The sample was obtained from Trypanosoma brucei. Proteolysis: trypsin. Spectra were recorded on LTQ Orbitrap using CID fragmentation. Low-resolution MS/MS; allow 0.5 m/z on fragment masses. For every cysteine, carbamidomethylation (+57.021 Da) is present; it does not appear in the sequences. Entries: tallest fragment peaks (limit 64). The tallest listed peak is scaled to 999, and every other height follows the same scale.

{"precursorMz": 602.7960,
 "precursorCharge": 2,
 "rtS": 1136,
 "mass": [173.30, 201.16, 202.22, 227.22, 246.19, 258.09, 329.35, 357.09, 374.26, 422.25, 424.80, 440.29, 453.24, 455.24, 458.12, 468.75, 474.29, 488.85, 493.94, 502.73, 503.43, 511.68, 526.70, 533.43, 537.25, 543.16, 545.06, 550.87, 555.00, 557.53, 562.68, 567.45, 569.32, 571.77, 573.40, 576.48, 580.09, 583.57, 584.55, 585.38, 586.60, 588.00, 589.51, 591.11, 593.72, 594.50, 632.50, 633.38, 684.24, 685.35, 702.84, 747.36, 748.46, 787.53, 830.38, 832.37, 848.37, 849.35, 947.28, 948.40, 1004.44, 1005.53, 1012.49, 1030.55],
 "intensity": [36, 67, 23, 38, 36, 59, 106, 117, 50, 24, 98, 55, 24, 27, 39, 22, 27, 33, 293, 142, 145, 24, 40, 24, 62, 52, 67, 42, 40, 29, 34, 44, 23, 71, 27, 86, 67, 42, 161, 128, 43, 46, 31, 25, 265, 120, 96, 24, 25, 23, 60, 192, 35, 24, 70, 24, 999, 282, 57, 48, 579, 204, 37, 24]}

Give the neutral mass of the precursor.
Take the m/z, subtract 1.00728, multiply what remains by 2, and you get 1203.577 Da.

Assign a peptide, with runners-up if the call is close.
SIGVTDEEQAR (0.99)

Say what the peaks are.
201.16 b2, 246.19 y2, 258.09 b3, 329.35 a4, 357.09 b4, 374.26 y3, 424.80 y7 2+, 440.29 b5-H2O, 493.94 y9-H2O 2+, 502.73 y9 2+, 503.43 y4, 573.40 b6, 593.72 precursor-H2O 2+, 632.50 y5, 633.38 y5 13C, 684.24 b7-H2O, 747.36 y6, 748.46 y6 13C, 830.38 y7-H2O, 848.37 y7, 849.35 y7 13C, 1004.44 y9, 1005.53 y9 13C, 1012.49 b10-H2O, 1030.55 b10

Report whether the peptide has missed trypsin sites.
No, none.

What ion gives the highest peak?
Ion y7 is the peak at m/z 848.37: the last 7 residues (TDEEQAR), charge 1+.

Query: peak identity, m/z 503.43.
The peak at m/z 503.43 is assigned to y4, which represents the last 4 residues (EQAR), charge 1+.